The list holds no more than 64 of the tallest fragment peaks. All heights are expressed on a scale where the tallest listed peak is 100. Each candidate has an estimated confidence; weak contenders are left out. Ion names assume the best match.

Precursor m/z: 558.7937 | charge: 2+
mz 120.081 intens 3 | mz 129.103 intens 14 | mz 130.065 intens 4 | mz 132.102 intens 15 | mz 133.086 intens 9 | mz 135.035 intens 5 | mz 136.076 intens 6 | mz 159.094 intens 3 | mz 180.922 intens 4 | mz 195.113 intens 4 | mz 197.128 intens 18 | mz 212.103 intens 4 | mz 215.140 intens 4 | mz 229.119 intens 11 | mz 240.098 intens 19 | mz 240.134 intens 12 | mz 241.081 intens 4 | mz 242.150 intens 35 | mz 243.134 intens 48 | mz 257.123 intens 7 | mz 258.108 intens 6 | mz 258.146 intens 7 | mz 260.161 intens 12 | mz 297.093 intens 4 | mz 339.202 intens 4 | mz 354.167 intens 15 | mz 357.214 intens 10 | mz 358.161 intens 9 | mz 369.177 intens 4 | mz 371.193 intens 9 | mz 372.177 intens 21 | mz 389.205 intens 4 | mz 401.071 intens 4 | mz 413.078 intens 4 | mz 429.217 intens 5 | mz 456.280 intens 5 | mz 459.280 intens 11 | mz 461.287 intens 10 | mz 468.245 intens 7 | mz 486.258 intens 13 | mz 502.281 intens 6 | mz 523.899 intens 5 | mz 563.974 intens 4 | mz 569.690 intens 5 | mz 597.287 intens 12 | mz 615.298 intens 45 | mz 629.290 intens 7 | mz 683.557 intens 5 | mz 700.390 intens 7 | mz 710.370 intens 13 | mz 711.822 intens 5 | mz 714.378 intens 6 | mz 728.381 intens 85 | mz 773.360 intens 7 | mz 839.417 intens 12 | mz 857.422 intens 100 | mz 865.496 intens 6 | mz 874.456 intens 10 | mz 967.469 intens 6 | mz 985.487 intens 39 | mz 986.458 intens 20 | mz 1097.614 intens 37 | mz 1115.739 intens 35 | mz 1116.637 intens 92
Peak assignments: 132.102 is y1, 229.119 is int(EV), 240.098 is int(EQ-H2O), 240.134 is b2-H2O, 242.150 is y2-H2O, 243.134 is y2-NH3, 258.108 is int(EQ), 258.146 is b2, 260.161 is y2, 339.202 is b3-H2O, 357.214 is b3, 358.161 is int(EVE), 371.193 is y3-H2O, 372.177 is y3-NH3, 389.205 is y3, 429.217 is b7 2+, 468.245 is b4-H2O, 486.258 is b4, 502.281 is y4, 597.287 is b5-H2O, 615.298 is b5, 700.390 is a6, 710.370 is b6-H2O, 728.381 is b6, 839.417 is b7-H2O, 857.422 is b7, 967.469 is b8-H2O, 985.487 is b8
Proposed sequence: KEVEELEQL
Est. probability: 90%
Other candidates: EKDLELEQL (5%)
Elemental formula: C48H81N11O19
Monoisotopic mass: 1115.5710 Da
Matched intensity: 60%
Bonds covered: 7 of 8
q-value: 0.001
Taxon: Homo sapiens
Neutral mass: 1115.573 Da
Residues the ladder does not order: K1-E2

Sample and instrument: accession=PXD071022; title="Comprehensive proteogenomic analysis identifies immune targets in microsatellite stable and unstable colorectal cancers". Derived from Homo sapiens. Sample details: material: primary tumor tissue (colon); clinical group: colorectal adenocarcinoma; extract: HLA class I peptides (W6/32 immunoprecipitation). The samples were not digested with a protease. The mass spectrometer was Orbitrap Ascend.